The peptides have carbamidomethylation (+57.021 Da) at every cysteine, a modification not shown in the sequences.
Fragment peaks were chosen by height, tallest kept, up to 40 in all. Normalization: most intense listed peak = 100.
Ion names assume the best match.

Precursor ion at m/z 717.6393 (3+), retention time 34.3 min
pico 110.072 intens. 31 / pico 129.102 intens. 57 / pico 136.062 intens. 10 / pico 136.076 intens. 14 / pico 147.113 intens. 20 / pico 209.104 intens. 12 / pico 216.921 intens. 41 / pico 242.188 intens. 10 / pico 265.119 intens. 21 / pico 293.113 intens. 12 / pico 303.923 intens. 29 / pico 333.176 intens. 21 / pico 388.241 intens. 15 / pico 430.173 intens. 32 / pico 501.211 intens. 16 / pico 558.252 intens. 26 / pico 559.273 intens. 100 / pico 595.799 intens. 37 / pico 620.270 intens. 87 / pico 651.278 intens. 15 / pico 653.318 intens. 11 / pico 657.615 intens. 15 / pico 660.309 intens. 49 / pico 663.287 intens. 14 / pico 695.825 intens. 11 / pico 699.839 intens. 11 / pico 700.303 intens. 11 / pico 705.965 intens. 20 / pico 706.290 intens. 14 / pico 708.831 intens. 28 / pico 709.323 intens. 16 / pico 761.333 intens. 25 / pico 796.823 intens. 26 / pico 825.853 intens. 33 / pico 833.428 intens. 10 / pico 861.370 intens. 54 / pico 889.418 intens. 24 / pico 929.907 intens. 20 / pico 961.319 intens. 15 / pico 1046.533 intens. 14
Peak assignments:
* 147.113 = y1 +K
* 333.176 = y3 +GE
* 559.273 = y5 +PE
* 761.333 = y7 +SD
* 889.418 = y8 +K
* 595.799 = y11^2 +TSL
* 653.318 = y12^2 +D
* 825.853 = y15^2 +N[+0.9840]DD
* 861.370 = y16^2 +A
* 929.907 = y17^2 +H
* 620.270 = y17^3
* 663.287 = y18^3 +E
* 293.113 = b2 +YE
* 430.173 = b3 +H
* 501.211 = b4 +A
* 961.319 = b8
* 796.823 = b14^2
* 129.102 = y1-H2O
* 265.119 = a2
* 209.104 = int(HA)
* 242.188 = int(LK)
* 110.072 = H immonium
* 136.076 = Y immonium
Interpretation: YEHAN[+0.9840]DDDTSLKSDPEGEK - strong
Modified residues: deamidation on N5
Elemental formula: C88H131N23O40
Share of listed intensity explained: 67%
Bonds covered: 11 of 18
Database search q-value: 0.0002
Protein: Pyridoxal-dependent decarboxylase domain-containing protein 1 (Pdxdc1, Q99K01)
Location: 525-543

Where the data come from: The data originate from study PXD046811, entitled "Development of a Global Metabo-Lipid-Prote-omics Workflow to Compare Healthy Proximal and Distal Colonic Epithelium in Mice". The origin of the sample is Mus musculus. Conditions of this sample: genotype: wild type; health: healthy. The digesting enzyme was trypsin. For these measurements the instrument was Q Exactive HF-X and fragmentation was done by HCD.